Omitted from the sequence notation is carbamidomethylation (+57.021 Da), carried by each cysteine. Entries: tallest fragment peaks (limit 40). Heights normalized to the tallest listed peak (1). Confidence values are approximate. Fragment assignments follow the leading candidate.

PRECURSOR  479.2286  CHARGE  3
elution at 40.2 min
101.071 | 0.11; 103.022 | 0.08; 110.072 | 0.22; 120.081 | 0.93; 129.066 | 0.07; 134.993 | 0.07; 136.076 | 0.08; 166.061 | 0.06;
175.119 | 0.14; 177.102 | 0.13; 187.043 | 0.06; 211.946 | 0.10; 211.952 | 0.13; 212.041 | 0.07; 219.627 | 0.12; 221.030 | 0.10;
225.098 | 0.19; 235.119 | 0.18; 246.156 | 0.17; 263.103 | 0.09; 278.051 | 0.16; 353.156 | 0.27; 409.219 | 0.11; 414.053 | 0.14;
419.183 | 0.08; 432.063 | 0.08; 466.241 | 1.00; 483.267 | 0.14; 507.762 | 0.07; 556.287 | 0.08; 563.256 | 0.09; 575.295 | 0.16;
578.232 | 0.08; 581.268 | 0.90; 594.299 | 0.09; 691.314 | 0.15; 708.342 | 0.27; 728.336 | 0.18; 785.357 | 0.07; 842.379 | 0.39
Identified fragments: 175.12: y1, 246.16: y2, 409.22: y3, 581.27: y5, 728.34: y6, 785.36: y7, 842.38: y8, 225.10: b2, 353.16: b3, 466.24: b4, 594.30: b5, 708.34: b7, 563.26: y5-H2O, 691.31: b7-NH3, 263.10: int FD, 101.07: immonium Q, 110.07: immonium H, 120.08: immonium F, 136.08: immonium Y
Peptide matches:
#1 SHQLQGGFDGYAR: firm, 99%
Elemental formula: C62H90N20O20; Mass error: -0.0 ppm; Share of listed intensity explained: 72%; From protein: Transcription factor Maf (MAF, O75444); Taxon: Homo sapiens; Order not shown by the fragments: S1-H2, D9-G10

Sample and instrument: Sample species: Homo sapiens. Sample conditions: strain: U2OS; material: cells; extract: SUMO-modified peptides enriched; method: Q Exactive HF, unfractionated; fraction: unfractionated. Fragmentation type: HCD.